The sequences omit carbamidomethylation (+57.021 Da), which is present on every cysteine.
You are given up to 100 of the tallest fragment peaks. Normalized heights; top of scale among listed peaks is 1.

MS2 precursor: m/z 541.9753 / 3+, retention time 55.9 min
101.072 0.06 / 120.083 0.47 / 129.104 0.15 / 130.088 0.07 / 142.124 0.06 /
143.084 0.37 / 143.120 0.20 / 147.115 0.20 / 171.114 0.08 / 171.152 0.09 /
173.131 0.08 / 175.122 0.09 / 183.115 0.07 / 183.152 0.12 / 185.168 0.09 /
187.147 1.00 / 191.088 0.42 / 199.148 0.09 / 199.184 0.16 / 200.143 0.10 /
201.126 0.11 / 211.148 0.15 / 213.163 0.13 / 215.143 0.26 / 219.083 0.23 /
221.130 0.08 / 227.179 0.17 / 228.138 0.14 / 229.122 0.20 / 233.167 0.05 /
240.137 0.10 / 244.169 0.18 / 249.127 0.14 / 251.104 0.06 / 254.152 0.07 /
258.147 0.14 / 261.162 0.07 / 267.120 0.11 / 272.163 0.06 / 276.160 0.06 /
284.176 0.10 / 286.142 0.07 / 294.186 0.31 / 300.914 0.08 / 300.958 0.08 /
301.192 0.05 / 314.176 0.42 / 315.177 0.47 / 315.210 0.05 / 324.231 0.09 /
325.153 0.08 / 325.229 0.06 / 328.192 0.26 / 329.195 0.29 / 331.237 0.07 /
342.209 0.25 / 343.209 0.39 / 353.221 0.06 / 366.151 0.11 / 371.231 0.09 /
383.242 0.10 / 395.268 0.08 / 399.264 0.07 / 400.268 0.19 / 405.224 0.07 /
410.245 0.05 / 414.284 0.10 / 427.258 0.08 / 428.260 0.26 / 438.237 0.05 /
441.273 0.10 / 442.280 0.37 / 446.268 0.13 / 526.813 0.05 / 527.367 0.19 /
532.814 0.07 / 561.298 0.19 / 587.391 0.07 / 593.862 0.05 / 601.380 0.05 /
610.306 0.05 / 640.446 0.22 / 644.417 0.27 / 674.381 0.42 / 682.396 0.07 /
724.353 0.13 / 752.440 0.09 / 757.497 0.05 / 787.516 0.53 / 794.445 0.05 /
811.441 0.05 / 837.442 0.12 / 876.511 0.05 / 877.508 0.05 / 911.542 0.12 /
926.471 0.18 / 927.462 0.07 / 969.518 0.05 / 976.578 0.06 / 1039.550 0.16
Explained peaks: 147.115 is y_1 +K, 284.176 is y_2 +H, 383.242 is y_3 +V, 682.396 is y_6 +AEV, 811.441 is y_7 +E, 926.471 is y_8 +D, 1039.550 is y_9 +L, 215.143 is b_2 +TI, 129.104 is y_1-H2O, 130.088 is y_1-NH3, 561.298 is y_10-NH3++, 187.147 is a_2
Likeliest peptide: TIIGTVLDEAEVVHK (fairly high)
Formula: C72H122N18O24
Mass error: +9.9 ppm
Intensity explained: 17%
Protein match: ATP-dependent zinc metalloprotease FtsH (ftsH, A0A1D2KGM4)
Location: 439-453
Organism: Brochothrix thermosphacta
Residues the ladder does not order: T1-I2, I3-V6, A10-V12

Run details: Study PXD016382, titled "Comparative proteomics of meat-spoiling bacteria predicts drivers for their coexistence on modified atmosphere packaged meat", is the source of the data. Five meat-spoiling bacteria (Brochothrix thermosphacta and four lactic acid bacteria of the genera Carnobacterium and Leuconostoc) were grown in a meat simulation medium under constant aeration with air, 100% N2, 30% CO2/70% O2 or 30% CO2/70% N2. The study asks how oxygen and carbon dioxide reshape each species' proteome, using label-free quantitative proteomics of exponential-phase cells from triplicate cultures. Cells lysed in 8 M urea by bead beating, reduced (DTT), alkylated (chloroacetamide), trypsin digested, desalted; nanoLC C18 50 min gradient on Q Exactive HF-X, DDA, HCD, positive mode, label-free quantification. Sample conditions: material: bacterial cells; medium: meat simulation medium; time: exponential growth phase. Enzyme: trypsin. Precursors were fragmented using HCD; instrument: Q Exactive HF-X.